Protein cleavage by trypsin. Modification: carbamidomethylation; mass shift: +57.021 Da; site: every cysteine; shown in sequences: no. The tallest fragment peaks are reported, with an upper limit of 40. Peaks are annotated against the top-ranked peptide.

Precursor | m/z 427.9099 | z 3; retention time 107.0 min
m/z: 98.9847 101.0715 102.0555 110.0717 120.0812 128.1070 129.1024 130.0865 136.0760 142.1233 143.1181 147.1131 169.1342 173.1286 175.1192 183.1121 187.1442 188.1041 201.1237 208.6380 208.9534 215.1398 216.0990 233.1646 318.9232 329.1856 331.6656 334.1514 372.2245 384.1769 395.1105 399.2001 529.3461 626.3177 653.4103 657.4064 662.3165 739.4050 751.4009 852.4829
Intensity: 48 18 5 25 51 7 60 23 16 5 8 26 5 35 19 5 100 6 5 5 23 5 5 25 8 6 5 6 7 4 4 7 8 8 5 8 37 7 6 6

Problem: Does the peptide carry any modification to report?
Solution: No, none to report.

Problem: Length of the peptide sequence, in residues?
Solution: Peptide length = 11 residues.

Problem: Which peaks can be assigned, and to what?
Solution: 110.0717 is immonium H; 129.1024 is y1-H2O; 130.0865 is y1-NH3; 147.1131 is y1; 187.1442 is a2; 215.1398 is b2; 329.1856 is b3; 399.2001 is y3; 626.3177 is y5; 739.4050 is y6; 852.4829 is y7

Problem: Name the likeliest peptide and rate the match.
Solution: TINTILNLHDK
Estimated confidence: secure

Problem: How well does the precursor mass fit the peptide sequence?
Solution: Theoretical m/z 427.9102; mass error -0.8 ppm.

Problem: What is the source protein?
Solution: DUF3972 domain-containing protein (RGC63_02320, A0AAW9KRI1, Helicobacter pylori), residues 112 to 122 (shared; other genes: 35).

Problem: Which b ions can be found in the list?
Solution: b2 and b3.

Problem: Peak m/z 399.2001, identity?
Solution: m/z 399.2001 is assigned as y3, that is, the last 3 residues (HDK), charge 1+.